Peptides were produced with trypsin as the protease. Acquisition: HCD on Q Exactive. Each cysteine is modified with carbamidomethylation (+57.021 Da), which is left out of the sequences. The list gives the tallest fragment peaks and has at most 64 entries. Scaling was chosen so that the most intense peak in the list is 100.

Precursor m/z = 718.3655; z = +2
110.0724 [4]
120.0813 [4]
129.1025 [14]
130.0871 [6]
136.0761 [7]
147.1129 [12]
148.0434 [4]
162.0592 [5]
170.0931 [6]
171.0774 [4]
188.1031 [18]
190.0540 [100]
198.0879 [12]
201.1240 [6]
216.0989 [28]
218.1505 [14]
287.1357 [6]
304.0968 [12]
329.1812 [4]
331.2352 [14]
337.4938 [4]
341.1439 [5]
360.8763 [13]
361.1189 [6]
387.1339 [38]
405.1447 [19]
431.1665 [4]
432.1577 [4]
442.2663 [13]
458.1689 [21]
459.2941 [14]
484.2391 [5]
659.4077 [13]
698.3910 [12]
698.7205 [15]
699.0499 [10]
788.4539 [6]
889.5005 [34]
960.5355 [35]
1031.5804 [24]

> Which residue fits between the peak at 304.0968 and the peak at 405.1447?
Taking the difference yields 101.0479, in agreement with threonine (T), residue mass 101.0477.

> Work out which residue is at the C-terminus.
K = lysine.

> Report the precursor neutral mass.
That works out to 1434.716 Da: (m/z − 1.00728) × 2.

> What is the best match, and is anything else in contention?
[Acetyl]-M[Oxidation]NTAATETVQLAK
Estimated confidence: confident, 99%

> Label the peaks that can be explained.
- y(1), 147.11
- y(2), 218.15
- y(3), 331.24
- y(4), 459.29
- y(6), 659.41
- y(7), 788.45
- y(8), 889.50
- y(9), 960.54
- y(10), 1031.58
- b(1), 190.05
- b(2), 304.10
- b(3), 405.14
- y(1)-18, 129.10
- y(1)-17, 130.09
- y(2)-17, 201.12
- y(4)-17, 442.27
- b(3)-64, 341.14
- b(3)-18, 387.13
- b(4)-18, 458.17
- a(1), 162.06
- int NT-28, 188.10
- int NT-18, 198.09
- int NT, 216.10
- int NTA, 287.14
- int TVQ, 329.18